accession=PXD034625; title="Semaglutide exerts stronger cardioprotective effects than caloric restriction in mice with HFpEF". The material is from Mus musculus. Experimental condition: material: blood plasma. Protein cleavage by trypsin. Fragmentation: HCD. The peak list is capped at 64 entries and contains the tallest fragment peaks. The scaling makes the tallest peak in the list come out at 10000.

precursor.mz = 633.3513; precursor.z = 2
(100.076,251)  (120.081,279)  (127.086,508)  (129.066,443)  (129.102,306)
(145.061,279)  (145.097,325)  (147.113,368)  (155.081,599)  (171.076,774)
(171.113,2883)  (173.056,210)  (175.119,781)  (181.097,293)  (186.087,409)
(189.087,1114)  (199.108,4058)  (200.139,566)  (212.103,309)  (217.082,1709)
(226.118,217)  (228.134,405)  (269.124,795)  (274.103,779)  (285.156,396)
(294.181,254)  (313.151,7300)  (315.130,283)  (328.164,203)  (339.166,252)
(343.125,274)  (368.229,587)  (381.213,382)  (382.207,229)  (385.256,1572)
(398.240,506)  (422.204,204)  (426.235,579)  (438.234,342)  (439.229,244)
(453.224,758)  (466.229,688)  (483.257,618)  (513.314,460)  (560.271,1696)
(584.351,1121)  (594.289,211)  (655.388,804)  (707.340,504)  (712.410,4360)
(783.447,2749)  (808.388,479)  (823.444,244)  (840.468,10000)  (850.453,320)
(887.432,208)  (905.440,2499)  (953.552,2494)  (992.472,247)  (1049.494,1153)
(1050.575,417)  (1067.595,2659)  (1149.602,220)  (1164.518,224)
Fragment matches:
100.076 a1
129.066 int(GA)
171.113 a2
175.119 y1
181.097 b2-H2O
186.087 int(AN)
199.108 b2
200.139 int(NL-CO)
226.118 int(QP)
228.134 int(NL)
285.156 a3
313.151 b3
328.164 int(GAAQ)
368.229 y3-NH3
385.256 y3
398.240 a4
426.235 b4
466.229 b5-NH3
483.257 b5
513.314 y4
584.351 y5
594.289 b7-NH3
655.388 y6
712.410 y7
783.447 y8
823.444 y9-NH3
840.468 y9
953.552 y10
1050.575 y11-NH3
1067.595 y11
Peptide call: [Delta:H(2)C(2)]-TANLGAGAAQPLR
Confidence in the match: medium
Also possible: nothing close
Observed mass: 1264.688 Da